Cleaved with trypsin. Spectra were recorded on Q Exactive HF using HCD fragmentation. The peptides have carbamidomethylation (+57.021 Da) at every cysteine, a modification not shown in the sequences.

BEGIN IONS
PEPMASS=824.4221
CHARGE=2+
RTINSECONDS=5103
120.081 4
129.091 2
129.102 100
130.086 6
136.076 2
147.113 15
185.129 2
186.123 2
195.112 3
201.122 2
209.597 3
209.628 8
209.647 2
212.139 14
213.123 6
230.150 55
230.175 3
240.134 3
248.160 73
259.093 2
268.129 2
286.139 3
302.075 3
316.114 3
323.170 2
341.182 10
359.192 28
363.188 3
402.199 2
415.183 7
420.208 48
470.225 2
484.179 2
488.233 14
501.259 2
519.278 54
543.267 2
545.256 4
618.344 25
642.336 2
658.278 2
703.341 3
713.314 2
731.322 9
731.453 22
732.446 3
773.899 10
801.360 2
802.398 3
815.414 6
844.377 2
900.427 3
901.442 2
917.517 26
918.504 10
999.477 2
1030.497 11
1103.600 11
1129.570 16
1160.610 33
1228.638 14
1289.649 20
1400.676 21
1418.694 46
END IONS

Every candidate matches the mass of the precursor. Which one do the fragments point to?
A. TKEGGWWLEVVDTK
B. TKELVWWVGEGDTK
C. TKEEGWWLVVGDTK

The answer is C, TKEEGWWLVVGDTK. Matched b and y ion counts: 9 for A, 11 for B and 19 for C.

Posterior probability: 99%
Labelled peaks: {"y(1)-H2O+": 129.10, "y(2)+": 248.16, "b(2)+": 230.15, "y(5)+": 519.28, "y(4)+": 420.21, "y(12)+": 1418.69, "y(10)+": 1160.61, "b(3)+": 359.19, "y(8)+": 917.52, "y(6)+": 618.34, "b(12)+": 1400.68, "y(11)+": 1289.65, "b(9)+": 1129.57, "y(1)+": 147.11, "b(10)+": 1228.64, "b(2)-H2O+": 212.14, "b(4)+": 488.23, "b(8)+": 1030.50, "b(3)-H2O+": 341.18, "y(13)++": 773.90, "parent-H2O++": 815.41, "y(1)-NH3+": 130.09, "b(2)-NH3+": 213.12, "b(5)+": 545.26, "y(3)+": 363.19, "int. EEG": 316.11, "int. EE": 259.09, "y(4)-H2O+": 402.20, "b(4)-H2O+": 470.23}